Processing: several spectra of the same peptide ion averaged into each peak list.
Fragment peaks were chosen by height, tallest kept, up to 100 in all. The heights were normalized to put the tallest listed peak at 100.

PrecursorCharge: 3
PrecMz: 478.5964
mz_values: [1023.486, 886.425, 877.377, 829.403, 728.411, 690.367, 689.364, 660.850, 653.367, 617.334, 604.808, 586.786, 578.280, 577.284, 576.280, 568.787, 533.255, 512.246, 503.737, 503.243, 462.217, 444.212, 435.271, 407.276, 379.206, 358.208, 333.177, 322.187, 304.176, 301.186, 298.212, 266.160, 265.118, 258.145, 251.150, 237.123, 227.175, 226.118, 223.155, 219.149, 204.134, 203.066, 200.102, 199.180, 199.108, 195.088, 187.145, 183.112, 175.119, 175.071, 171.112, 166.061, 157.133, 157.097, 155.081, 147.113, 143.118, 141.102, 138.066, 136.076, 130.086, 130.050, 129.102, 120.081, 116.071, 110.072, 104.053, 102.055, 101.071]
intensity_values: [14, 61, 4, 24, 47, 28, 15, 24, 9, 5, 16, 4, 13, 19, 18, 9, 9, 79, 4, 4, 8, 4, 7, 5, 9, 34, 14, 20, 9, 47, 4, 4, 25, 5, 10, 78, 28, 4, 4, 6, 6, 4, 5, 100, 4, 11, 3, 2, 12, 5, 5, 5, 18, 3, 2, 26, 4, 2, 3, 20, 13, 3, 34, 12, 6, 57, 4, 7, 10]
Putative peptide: ILAIHGPQAAEGEK (near certain)
Modified residues: none; Molecular formula: C63H104N18O20; Theoretical neutral mass: 1432.7674 Da; Explained intensity: 54%; Residues the ladder does not order: P7-A9, G12-E13
Identified fragments:
147.113 → y1
333.177 → y3
462.217 → y4
533.255 → y5
829.403 → y8
886.425 → y9
1023.486 → y10
512.246 → y10^2+
568.787 → y11^2+
660.850 → y13^2+
227.175 → b2
298.212 → b3
129.102 → y1-H2O
130.086 → y1-NH3
258.145 → y2-H2O
444.212 → y4-H2O
503.243 → y10-H2O^2+
503.737 → y10-NH3^2+
199.180 → a2
155.081 → int GP
195.088 → int HG
200.102 → int QA
223.155 → int IH-CO
226.118 → int PQ
251.150 → int IH
322.187 → int AIH
379.206 → int AIHG
435.271 → int LAIH
101.071 → imm Q
102.055 → imm E
110.072 → imm H

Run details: Species of origin: Escherichia coli. Fragmentation method: HCD.